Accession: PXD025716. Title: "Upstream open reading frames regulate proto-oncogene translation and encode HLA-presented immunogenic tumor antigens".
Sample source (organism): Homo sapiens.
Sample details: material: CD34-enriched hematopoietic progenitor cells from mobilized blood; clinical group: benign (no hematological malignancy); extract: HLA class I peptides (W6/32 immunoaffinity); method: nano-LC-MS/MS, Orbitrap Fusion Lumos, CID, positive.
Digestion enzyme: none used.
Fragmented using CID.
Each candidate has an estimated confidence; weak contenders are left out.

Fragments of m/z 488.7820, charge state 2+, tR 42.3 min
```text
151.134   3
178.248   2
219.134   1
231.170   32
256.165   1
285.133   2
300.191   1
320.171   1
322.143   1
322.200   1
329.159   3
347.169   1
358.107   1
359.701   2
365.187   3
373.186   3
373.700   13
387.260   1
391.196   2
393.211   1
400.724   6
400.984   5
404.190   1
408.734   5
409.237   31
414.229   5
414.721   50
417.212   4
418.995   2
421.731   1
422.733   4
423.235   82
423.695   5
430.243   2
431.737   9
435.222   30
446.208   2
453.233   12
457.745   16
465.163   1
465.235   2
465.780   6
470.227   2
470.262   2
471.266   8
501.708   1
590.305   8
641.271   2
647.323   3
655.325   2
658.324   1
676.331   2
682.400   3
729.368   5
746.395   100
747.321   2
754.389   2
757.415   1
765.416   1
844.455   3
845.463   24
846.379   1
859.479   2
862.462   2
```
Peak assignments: y(2) (231.170), y(4) (387.260), b(2) (320.171), b(5) (590.305), b(6) (647.323), b(7) (746.395), b(7)(2+) (373.700), b(8) (845.463), b(8)(2+) (423.235), b(7)-NH3 (729.368), b(7)-NH3(2+) (365.187), b(8)-H2O(2+) (414.229), b(8)-NH3(2+) (414.721), int VGV (256.165)
Interpretation: YRGNVGVVL
ID confidence: secure
Formula: C44H73N13O12
Precursor error: -0.7 ppm
Explained intensity: 61%
Bonds covered: 5 of 8
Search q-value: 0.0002
Protein: Deoxyuridine 5'-triphosphate nucleotidohydrolase, mitochondrial (DUT, P33316)
Species: Homo sapiens
Order not fixed by the main ion series: Y1-R2, G3-V5